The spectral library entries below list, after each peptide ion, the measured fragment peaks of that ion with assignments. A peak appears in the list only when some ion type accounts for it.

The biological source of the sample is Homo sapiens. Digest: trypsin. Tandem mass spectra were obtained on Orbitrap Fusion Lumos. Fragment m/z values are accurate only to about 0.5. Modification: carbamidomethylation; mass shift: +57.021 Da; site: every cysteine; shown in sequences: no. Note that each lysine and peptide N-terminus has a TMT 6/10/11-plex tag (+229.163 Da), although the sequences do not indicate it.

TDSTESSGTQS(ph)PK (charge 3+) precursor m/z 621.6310
237.15/41 y2++
335.78/33 y4-H3PO4++
384.88/126 y4++
435.41/74 y5++
454.88/250 y6-H2O++
463.74/83 y6++
473.38/999 y2
474.39/141 y2 13C
488.94/120 b8-H2O++
507.44/137 y7++
539.48/202 b9-H2O++
548.28/282 b9++
551.09/104 y8++
603.67/673 b10-H2O++
612.39/114 b10++
640.33/314 y3
646.98/583 b11-H3PO4++
670.47/44 y4-H3PO4
687.04/257 b11-H2O++
695.98/136 b11++
751.50/31 y4-NH3
763.44/203 b5
764.44/31 b5 13C
768.38/47 y4
850.46/166 b6
869.48/14 y5
919.44/26 b7-H2O
926.50/20 y6
937.52/195 b7
938.63/49 b7 13C
994.44/66 b8
1095.68/97 b9
How sure: 0.99

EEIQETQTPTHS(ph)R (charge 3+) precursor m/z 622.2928
244.30/35 y2-H3PO4
339.45/51 y5++
341.06/220 y6-H3PO4++
381.39/121 y3-H3PO4 or y6-NH3++
430.05/267 b5++
455.63/218 y8-H3PO4++
480.51/323 b6++
482.36/83 y4-H3PO4
488.36/227 b2
579.45/999 y5-H3PO4
595.26/574 b8++
601.48/546 b3
659.42/53 y5-H2O
677.42/215 y5
678.49/61 y5 13C
680.49/367 y6-H3PO4 or y11-H2O++
729.57/455 b4
730.75/186 b4 13C
778.45/89 y6
796.90/48 b12-H3PO4++
808.46/158 y7-H3PO4
809.51/83 y7-H3PO4 13C
858.50/435 b5
859.52/224 b5 13C
909.52/67 y8-H3PO4
910.54/46 y8-H3PO4 13C
941.58/40 b6-H2O
959.50/142 b6
1087.57/81 b7
1088.63/38 b7 13C
1188.61/73 b8
1189.72/47 b8 13C
How sure: 0.95
Also possible: EEIQETQTPT(ph)HSR (0.05)

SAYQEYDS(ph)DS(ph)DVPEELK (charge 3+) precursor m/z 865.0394
376.23/137 y1
377.27/18 y1 13C
422.93/999 y5++
489.40/120 y2
490.47/12 y2 13C
551.24/46 b3
600.46/25 y3-H2O
601.46/11 y3-H2O 13C
618.46/157 y3
619.44/15 y3 13C
679.49/72 b4
745.41/62 y10-H2O++
747.54/76 y4
808.49/140 b5
844.50/732 y5
845.58/444 y5 13C
971.37/77 b6
1086.43/31 b7
1087.30/25 b7 13C
1109.39/34 b16++
How sure: 0.98

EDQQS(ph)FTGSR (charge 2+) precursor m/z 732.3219
319.24/48 y3
331.29/56 a1
359.18/92 b1
402.20/47 y4-H2O
403.21/49 y4-NH3
420.23/58 y4
474.20/999 b2
475.28/16 b2 13C
567.30/166 y5
602.32/152 b3
636.34/139 y6-H3PO4
723.36/590 precursor-H2O++
764.56/99 y7-H3PO4
799.52/189 b5-H3PO4
862.51/37 y7
892.46/593 y8-H3PO4
946.49/111 b6-H3PO4
972.48/50 y8-H2O
1007.35/102 y9-H3PO4
1104.38/29 b8-H3PO4
1127.58/21 b7-H2O
1191.35/32 b9-H3PO4
1271.55/19 b9-H2O
How sure: 0.99